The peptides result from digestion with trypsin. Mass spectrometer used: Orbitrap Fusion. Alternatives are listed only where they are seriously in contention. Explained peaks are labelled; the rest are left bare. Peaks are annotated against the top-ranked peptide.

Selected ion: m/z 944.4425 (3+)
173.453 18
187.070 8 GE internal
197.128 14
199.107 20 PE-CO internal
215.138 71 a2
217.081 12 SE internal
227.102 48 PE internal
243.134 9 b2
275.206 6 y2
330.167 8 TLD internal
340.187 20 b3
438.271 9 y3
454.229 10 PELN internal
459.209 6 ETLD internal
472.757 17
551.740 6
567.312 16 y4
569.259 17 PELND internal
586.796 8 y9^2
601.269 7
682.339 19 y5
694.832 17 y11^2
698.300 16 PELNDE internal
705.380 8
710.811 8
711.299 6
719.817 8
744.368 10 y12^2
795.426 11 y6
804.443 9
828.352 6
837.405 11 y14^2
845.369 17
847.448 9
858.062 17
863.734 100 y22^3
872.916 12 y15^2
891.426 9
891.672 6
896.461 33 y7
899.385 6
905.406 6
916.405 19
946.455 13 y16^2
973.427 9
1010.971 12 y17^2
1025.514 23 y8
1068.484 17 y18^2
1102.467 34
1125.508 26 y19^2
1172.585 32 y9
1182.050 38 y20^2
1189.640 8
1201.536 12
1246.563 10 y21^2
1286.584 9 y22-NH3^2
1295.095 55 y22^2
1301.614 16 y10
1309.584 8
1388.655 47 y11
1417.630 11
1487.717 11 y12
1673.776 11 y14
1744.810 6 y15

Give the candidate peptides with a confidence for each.
EIPELNDEFAGEVSEFETLDEYKK [99%]